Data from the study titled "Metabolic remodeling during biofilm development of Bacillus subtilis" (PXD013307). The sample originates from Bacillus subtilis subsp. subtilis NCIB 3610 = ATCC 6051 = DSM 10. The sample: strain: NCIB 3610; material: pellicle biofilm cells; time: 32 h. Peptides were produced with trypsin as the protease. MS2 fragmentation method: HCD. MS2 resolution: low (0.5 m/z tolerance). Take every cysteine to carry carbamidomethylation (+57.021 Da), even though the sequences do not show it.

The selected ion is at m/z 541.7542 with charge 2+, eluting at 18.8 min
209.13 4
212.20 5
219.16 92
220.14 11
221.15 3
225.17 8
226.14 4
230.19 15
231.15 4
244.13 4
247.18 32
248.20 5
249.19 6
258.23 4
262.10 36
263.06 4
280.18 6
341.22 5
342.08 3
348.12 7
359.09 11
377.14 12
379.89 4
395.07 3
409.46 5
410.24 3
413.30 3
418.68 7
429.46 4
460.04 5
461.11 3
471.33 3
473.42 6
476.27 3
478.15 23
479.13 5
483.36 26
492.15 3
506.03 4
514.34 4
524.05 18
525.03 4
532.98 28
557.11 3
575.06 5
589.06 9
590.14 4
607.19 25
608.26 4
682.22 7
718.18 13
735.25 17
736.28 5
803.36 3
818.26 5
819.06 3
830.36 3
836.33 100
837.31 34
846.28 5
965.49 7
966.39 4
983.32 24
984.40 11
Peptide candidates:
1. VFTQETDDK | secure
Modifications: none
Share of listed intensity explained: 71%
Bonds covered: 7 of 8
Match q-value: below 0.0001
Source protein: Polyketide synthase PksL (pksL, Q05470)
Species: Bacillus subtilis
Observed mass: 1081.494 Da
Explained peaks: 219.16 (a2), 244.13 (y2-H2O), 247.18 (b2), 262.10 (y2), 348.12 (b3), 359.09 (y3-H2O or y6-H2O 2+), 377.14 (y3), 476.27 (b4), 478.15 (y4), 479.13 (y4 M+1), 483.36 (y8-H2O 2+), 492.15 (y8 2+), 532.98 (precursor-H2O 2+), 607.19 (y5), 608.26 (y5 M+1), 718.18 (y6-NH3), 735.25 (y6), 736.28 (y6 M+1), 803.36 (b7-H2O), 818.26 (y7-H2O), 836.33 (y7), 837.31 (y7 M+1), 983.32 (y8), 984.40 (y8 M+1)